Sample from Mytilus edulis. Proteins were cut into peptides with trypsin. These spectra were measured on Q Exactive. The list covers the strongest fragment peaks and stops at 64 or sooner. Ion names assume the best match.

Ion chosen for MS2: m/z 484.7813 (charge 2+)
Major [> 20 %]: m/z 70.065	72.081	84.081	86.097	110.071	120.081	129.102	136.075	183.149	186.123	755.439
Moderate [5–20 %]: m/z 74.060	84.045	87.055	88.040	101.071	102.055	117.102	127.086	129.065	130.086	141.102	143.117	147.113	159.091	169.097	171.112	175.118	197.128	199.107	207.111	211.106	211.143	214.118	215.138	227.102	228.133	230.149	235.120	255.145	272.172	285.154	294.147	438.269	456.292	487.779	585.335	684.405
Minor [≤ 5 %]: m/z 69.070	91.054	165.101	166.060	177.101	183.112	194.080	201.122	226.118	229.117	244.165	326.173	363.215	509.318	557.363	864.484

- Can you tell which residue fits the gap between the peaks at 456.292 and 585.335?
  Between the peaks lies a gap of 129.043, matching glutamate (E), for which the residue mass is 129.043.

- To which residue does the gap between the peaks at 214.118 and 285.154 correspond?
  The residue matching the gap of 71.036 is alanine (A), residue mass 71.037.

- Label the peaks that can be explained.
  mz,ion
175.118,y1
272.172,y2
456.292,y4
585.335,y5
684.405,y6
755.439,y7
214.118,b2
285.154,b3
255.145,y2-NH3
87.055,a1
186.123,a2
141.102,int(AP-CO)
143.117,int(VA-CO)
169.097,int(AP)
171.112,int(VA)
201.122,int(VE-CO)
211.106,int(VE-H2O)
229.117,int(VE)
70.065,immonium P
72.081,immonium V
84.045,immonium E-H2O
86.097,immonium L/I
102.055,immonium E

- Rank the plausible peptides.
  NVAVELAPR, probability 0.99

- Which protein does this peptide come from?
  Uncharacterized protein (MEDL_6991, A0A8S3Q4J3), residues 695 to 703.